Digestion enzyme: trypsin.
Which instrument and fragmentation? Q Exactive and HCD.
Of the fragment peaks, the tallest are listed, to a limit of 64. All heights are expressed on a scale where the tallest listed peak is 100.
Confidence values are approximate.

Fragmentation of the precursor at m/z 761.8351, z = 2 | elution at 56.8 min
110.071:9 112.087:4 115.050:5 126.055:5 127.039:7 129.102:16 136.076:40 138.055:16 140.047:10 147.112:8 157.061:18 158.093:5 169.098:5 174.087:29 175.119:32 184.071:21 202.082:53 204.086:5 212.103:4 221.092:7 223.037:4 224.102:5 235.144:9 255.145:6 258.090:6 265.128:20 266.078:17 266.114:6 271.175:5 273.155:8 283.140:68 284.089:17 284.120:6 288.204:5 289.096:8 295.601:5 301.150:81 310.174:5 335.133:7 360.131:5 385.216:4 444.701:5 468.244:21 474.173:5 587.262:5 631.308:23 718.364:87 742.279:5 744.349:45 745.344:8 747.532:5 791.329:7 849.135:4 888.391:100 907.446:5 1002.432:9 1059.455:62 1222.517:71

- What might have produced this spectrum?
  NSVYGNPC(cam)YGTYK
Match confidence: confident, 99%

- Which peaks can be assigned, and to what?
  y1 at 147.112, y2 at 310.174, y4 at 468.244, y5 at 631.308, y7 at 888.391, y7++ at 444.701, y8 at 1002.432, y9 at 1059.455, y10 at 1222.517, b2 at 202.082, b3 at 301.150, y1-H2O at 129.102, b2-H2O at 184.071, b3-H2O at 283.140, b3-NH3 at 284.120, a2 at 174.087, a3 at 273.155, int. NP at 212.103, int. YG at 221.092, int. PC(cam) at 258.090, int. YGN at 335.133, imm Y at 136.076

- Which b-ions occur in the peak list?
  b2 and b3.

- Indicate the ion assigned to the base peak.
  The peak at m/z 888.391 is the ion y7, which here means the last 7 residues (PCYGTYK), charge 1+.

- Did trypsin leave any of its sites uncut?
  Missed sites: 0.

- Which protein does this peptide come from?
  SUEL-type lectin domain-containing protein (NEMVEDRAFT_v1g142157, A7T1S0), residues 66 to 78.